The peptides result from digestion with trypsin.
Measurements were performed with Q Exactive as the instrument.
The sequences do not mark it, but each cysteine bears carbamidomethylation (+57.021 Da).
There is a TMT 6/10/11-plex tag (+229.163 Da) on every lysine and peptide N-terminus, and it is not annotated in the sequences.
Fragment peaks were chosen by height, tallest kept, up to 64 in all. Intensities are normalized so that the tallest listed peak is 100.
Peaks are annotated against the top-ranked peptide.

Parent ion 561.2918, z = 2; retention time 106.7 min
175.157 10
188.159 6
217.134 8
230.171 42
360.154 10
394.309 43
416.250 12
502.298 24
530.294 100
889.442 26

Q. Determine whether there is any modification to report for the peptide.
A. No.

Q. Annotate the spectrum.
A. 230.171 is cleaved tag; 360.154 is internal PFD; 416.250 is b1; 502.298 is a2; 530.294 is b2; 889.442 is b5

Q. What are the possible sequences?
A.
1. WNPFDLT [95%]

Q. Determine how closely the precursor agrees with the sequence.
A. Compared with the calculated m/z (561.2951), the error amounts to -5.8 ppm.

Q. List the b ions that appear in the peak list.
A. b1, b2 and b5.